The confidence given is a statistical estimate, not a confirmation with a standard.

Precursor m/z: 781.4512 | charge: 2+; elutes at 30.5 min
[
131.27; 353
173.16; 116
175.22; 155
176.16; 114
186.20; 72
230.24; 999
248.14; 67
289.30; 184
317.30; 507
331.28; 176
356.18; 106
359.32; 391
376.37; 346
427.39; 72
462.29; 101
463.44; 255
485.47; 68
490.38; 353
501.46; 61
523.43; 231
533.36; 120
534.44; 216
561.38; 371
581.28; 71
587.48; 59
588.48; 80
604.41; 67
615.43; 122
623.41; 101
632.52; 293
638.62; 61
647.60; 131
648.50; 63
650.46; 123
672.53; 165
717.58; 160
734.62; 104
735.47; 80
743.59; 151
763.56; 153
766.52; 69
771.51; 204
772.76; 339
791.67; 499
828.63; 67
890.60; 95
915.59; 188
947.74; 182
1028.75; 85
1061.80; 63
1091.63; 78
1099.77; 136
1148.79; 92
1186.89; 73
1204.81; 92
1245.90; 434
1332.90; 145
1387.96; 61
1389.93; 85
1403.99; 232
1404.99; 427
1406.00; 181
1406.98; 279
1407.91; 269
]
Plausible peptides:
#1 [TMT6plex]-SPSNGVGSLASK[TMT6plex] (very strong)
PTMs: a TMT 6/10/11-plex tag on the N-terminus and a TMT 6/10/11-plex tag on K12; Precursor mass error: +0.1 ppm; Explained intensity: 45%; Cleavages seen: 11 of 11; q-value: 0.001; Protein match: Trimeric intracellular cation channel type B (TMEM38B, Q9NVV0); Position in protein: 262-273; Species: Homo sapiens; Precursor neutral mass: 1560.888 Da
Fragment matches:
- b1, 317.30
- y6, 791.67
- y11, 1245.90
- y1-NH3, 359.32
- y1, 376.37
- precursor-H2O^2, 772.76
- y2, 463.44
- y3, 534.44
- b6, 771.51
- b8, 915.59
- a1, 289.30
- y8, 947.74
- b5, 672.53
- y5-NH3, 717.58
- b10, 1099.77
- y4, 647.60
- b4, 615.43
- y5, 734.62
- y11^2, 623.41
- y7, 890.60
- y10, 1148.79
- b9, 1028.75
- b11, 1186.89
- b7, 828.63
- y9, 1061.80
- y4 13C, 648.50
- b3, 501.46
- a4, 587.48

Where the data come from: Sample from Homo sapiens. enzyme=trypsin. Recorded with HCD fragmentation (instrument: Orbitrap Fusion). MS2 resolution: low (0.5 m/z tolerance).